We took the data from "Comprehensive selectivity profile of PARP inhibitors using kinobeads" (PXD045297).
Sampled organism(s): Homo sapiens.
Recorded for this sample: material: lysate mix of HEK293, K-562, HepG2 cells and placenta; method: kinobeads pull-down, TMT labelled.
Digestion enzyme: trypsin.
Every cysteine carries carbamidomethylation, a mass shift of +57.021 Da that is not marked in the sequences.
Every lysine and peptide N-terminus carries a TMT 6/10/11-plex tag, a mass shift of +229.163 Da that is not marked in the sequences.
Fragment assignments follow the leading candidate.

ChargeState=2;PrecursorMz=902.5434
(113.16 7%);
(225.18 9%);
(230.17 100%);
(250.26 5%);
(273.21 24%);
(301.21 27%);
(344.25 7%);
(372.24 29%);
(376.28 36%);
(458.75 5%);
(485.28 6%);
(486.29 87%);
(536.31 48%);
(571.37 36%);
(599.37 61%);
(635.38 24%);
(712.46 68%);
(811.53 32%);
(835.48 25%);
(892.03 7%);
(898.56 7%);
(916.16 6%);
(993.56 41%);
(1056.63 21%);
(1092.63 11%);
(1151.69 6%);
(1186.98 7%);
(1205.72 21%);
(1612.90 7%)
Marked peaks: {"whole tag": 230.17, "b3": 486.29, "b5": 712.46, "b4": 599.37, "y2": 536.31, "y7": 993.56, "a4": 571.37, "y1": 376.28, "b6": 811.53, "b2": 372.24, "b1": 301.21, "y3": 635.38, "a1": 273.21, "y9": 1205.72, "b9": 1056.63, "y8": 1092.63, "b7": 898.56, "a2": 344.25}
Interpretation: AANILVSASLVCK - 99%
Modifications: only the fixed ones; Calculated monoisotopic mass: 1803.0694 Da; Explained intensity: 88%; Cleavages seen: 11 of 12; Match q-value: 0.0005; Protein match: Tyrosine-protein kinase HCK (HCK, P08631); Protein positions: 384-396; Organism: Homo sapiens; Stretches of unproven order: A8-S9